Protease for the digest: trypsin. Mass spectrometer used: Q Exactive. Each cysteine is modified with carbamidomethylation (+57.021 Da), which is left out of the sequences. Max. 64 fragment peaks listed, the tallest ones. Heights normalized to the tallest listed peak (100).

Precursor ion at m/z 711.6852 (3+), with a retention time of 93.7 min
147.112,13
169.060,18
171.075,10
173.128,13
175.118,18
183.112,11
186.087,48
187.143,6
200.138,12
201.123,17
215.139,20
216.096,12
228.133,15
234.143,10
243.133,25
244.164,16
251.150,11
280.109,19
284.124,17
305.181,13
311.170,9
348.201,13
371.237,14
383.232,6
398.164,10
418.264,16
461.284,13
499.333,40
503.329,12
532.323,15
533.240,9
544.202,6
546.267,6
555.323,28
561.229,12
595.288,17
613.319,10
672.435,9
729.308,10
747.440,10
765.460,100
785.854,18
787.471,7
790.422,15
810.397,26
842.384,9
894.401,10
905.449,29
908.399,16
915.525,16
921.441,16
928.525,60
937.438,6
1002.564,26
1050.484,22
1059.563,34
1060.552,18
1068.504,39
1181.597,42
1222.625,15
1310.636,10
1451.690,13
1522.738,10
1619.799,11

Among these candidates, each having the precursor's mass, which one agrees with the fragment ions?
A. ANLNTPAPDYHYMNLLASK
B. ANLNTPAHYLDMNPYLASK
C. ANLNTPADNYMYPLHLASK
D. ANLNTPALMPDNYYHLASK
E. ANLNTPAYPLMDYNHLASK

Pick C, ANLNTPADNYMYPLHLASK.

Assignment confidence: very strong, 99%
Matched peaks:
147.11 y(1)
234.14 y(2)
305.18 y(3)
418.26 y(4)
555.32 y(5)
765.46 y(7)
383.23 y(7)²⁺
928.53 y(8)
1059.56 y(9)
1222.63 y(10)
1451.69 y(12)
1522.74 y(13)
1619.80 y(14)
810.40 y(14)²⁺
186.09 b(2)
201.12 y(4)-NH3²⁺
747.44 y(7)-H2O
169.06 b(2)-NH3
894.40 b(9)-NH3
284.12 internal PAD
348.20 internal PLH
398.16 internal PADN
461.28 internal PLHL
532.32 internal PLHLA
561.23 internal PADNY